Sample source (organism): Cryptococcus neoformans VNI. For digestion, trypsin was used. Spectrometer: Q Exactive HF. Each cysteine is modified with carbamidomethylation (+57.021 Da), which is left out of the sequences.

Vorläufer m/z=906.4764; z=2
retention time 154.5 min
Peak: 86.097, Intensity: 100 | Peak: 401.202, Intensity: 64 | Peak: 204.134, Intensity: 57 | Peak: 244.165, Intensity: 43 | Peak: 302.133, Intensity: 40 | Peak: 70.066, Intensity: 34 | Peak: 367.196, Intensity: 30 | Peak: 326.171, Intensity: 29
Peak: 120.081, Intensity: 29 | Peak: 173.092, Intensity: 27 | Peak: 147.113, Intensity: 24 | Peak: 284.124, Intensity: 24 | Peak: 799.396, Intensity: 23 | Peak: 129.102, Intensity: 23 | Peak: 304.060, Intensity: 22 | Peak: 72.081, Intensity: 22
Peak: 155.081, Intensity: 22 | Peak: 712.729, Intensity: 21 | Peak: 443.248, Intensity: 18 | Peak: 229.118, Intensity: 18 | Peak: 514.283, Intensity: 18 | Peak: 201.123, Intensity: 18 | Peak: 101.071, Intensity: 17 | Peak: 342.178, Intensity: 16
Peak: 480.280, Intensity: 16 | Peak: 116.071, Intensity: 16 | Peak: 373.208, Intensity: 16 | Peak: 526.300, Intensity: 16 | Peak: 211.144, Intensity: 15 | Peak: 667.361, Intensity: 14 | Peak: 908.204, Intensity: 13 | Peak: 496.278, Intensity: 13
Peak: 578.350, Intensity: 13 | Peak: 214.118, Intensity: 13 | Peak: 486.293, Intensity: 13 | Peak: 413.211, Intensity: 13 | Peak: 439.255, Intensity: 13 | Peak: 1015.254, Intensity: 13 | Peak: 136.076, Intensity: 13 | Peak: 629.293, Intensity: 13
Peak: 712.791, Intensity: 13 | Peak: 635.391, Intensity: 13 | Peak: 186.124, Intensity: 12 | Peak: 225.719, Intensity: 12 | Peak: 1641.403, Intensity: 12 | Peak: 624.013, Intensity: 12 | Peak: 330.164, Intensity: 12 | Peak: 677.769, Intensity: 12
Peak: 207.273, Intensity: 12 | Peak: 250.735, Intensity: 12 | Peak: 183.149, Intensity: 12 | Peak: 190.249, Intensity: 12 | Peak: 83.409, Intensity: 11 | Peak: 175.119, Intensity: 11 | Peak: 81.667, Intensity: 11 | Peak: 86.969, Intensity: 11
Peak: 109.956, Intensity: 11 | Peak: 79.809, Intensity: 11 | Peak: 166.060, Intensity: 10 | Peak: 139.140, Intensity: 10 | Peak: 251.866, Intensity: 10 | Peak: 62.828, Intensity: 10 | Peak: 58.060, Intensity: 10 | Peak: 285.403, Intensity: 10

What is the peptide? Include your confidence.
ATEVLSDAIIGDFLYGK - 0.99

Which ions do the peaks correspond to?
72.081 -> immonium V | 86.097 -> immonium L/I | 120.081 -> immonium F | 129.102 -> y1-H2O | 136.076 -> immonium Y | 147.113 -> y1 | 155.081 -> b2-H2O | 173.092 -> b2 | 186.124 -> y2-H2O | 201.123 -> internal-LS | 204.134 -> y2 | 229.118 -> internal-EV | 284.124 -> b3-H2O | 302.133 -> b3 | 330.164 -> internal-TEV | 367.196 -> y3 | 373.208 -> a4 | 401.202 -> b4 | 443.248 -> internal-TEVL | 480.280 -> y4 | 486.293 -> a5 | 496.278 -> b5-H2O | 514.283 -> b5 | 799.396 -> y7

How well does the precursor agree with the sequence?
Taking 906.4749 as the calculated m/z, the error equals +1.6 ppm.

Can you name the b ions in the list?
b2, b3, b4 and b5.